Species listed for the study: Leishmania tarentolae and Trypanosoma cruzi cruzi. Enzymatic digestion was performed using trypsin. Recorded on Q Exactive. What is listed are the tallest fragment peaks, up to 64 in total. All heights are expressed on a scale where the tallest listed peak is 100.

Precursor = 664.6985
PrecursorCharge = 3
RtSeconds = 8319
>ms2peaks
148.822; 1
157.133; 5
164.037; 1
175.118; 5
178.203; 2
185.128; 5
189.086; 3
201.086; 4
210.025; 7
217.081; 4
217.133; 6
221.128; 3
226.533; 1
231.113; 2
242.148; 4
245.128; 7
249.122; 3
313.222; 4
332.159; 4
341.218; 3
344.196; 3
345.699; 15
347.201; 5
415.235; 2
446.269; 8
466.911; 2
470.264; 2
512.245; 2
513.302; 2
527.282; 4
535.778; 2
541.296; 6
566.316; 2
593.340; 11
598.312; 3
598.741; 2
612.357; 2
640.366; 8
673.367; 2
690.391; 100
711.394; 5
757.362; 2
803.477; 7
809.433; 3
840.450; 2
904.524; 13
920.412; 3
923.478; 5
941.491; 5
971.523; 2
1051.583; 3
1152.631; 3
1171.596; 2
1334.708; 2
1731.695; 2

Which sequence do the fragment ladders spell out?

Precursor m/z = 664.6985, charge = 3+, neutral mass = 1991.074 Da.

Starting from water plus a proton (19.018), the y series reads from the C-terminus:
y1 175.118: +156.100 = R
y3 347.201: +172.083 = maybe A + T; order not shown
y4 446.269: +99.068 = V
y5 593.340: +147.071 = F
y6 690.391: +97.051 = P
y7 803.477: +113.086 = L/I
y8 904.524: +101.047 = T
y9 1051.583: +147.059 = F
y10 1152.631: +101.048 = T
Mass difference, last y ion to MH+: 839.45 = an unread stretch

With a proton (1.007) as the starting point, the b ladder from the N-terminus reads:
b2 185.128: +184.121 = maybe A + L/I; order not shown
b3 242.148: +57.020 = G
b4 341.218: +99.070 = V
b5 470.264: +129.046 = E
b6 541.296: +71.032 = A
b7 640.366: +99.070 = V
b8 711.394: +71.028 = A
b9 840.450: +129.056 = E
b10 941.491: +101.041 = T

Reading, N- to C-terminus: {184.121}GVEAVAETFTLPFV{172.083}R (unresolved stretches are given as masses). L is written for L/I.

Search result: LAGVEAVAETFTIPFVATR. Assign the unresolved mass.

LA accounts for the 184.121 gap (calc. 184.121).
AT accounts for the 172.083 gap (calc. 172.085).
The whole peptide comes to 1991.073 Da, against 1991.074 measured.

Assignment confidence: near certain, 99%
Marked peaks:
* 157.133 = a2
* 175.118 = y1
* 185.128 = b2
* 201.086 = int EA
* 217.133 = int PF-CO
* 221.128 = int TF-CO
* 231.113 = int TF-H2O
* 242.148 = b3
* 245.128 = int PF
* 249.122 = int TF
* 313.222 = a4
* 341.218 = b4
* 344.196 = int PFV
* 345.699 = y6 2+
* 347.201 = y3
* 415.235 = int PFVA
* 446.269 = y4
* 470.264 = b5
* 513.302 = a6
* 541.296 = b6
* 593.340 = y5
* 640.366 = b7
* 673.367 = y6-NH3
* 690.391 = y6
* 711.394 = b8
* 803.477 = y7
* 840.450 = b9
* 904.524 = y8
* 923.478 = b10-H2O
* 941.491 = b10
* 1051.583 = y9
* 1152.631 = y10
* 1171.596 = b12-H2O
* 1334.708 = y12-H2O